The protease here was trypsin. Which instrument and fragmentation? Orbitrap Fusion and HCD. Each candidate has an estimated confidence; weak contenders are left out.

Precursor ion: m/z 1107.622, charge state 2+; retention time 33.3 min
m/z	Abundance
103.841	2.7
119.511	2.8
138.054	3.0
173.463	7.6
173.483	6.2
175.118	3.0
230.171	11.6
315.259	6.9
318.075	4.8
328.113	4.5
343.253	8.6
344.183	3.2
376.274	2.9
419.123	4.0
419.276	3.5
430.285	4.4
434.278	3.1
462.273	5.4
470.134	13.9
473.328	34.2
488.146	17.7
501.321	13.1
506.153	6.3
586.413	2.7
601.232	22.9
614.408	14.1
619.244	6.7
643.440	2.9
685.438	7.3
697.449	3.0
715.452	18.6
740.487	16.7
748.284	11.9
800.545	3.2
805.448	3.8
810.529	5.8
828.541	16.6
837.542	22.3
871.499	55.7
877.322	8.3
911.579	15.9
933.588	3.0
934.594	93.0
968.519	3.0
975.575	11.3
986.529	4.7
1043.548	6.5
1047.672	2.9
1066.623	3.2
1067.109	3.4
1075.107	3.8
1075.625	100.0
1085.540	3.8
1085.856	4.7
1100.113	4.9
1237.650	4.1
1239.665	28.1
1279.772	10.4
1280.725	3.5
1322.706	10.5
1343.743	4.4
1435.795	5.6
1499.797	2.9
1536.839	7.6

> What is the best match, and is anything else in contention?
  (tmt)-ISALTLM(ox)PVGN(deam)GEGLQVLR (confidence 99%)

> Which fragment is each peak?
175.118 = y1, 230.171 = whole tag, 315.259 = a1, 343.253 = b1, 430.285 = b2, 473.328 = a3, 501.321 = b3, 586.413 = a4, 614.408 = b4, 685.438 = y6, 697.449 = b5-H2O, 715.452 = b5, 800.545 = a6, 810.529 = b6-H2O, 828.541 = b6, 871.499 = y8, 911.579 = b7-CH4SO, 968.519 = y9-H2O, 975.575 = b7, 986.529 = y9, 1043.548 = y10, 1075.625 = parent-CH4SO++, 1239.665 = y12, 1322.706 = y13-CH4SO, 1343.743 = b11, 1435.795 = y14-CH4SO, 1499.797 = y14, 1536.839 = y15-CH4SO

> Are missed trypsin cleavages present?
Zero.

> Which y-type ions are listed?
y1, y6, y8, y9, y10, y12 and y14.

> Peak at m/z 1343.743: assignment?
That's b11 at m/z 1343.743, in other words the first 11 residues (ISALTLMPVGN), charge 1+.